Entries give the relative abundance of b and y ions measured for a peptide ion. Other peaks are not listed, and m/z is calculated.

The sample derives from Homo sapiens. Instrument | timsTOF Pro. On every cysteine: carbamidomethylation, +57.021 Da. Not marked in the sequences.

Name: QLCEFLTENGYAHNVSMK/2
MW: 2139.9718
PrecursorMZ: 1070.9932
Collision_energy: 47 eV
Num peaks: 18
242.150 100 b2
278.153 51 y2
365.185 88 y3
402.181 53 b3
464.254 68 y4
531.223 49 b4
578.297 27 y5
678.292 32 b5
715.356 67 y6
786.393 30 y7
791.376 23 b6
892.423 41 b7
949.456 76 y8
1120.520 57 y10
1135.509 12 b9
1249.563 25 y11
1350.611 38 y12
1426.631 11 b12

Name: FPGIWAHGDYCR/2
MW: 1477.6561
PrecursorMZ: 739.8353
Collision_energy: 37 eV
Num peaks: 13
245.128 14 b2
302.150 65 b3
415.234 74 b4
498.213 99 y3
613.240 79 y4
670.261 13 y5
672.350 64 b6
807.320 65 y6
809.409 28 b7
878.357 14 y7
1064.437 96 y8
1177.521 29 y9
1234.542 100 y10

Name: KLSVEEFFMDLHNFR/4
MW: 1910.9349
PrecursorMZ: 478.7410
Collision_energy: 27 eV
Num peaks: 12
329.218 24 b3
401.204 86 y6++
428.287 8 b4
436.230 18 y3
466.724 53 y7++
557.329 8 b5
573.289 58 y4
686.372 39 b6
686.373 21 y5
801.400 100 y6
932.441 17 y7
1079.509 8 y8

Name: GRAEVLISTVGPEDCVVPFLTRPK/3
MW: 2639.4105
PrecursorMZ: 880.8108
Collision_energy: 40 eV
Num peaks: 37
244.166 28 y2
285.167 24 b3
400.267 23 y3
413.743 27 b8++
414.210 13 b4
429.763 100 y7++
479.298 26 y8++
501.314 27 y4
513.278 52 b5
528.832 18 y9++
542.311 21 b11++
608.847 19 y10++
614.398 37 y5
626.362 31 b6
655.359 31 b13++
666.361 40 y11++
739.446 24 b7
761.467 38 y6
779.408 28 y13++
792.888 20 b15++
807.919 34 y14++
826.478 15 b8
842.422 6 b16++
858.520 52 y7
891.956 34 b17++
907.977 38 y16++
927.526 43 b9
951.493 6 y17++
957.588 33 y8
1008.035 37 y18++
1026.594 18 b10
1056.656 13 y9
1083.616 29 b11
1199.133 21 b22++
1214.151 18 y22++
1424.738 22 b14
1557.809 14 y13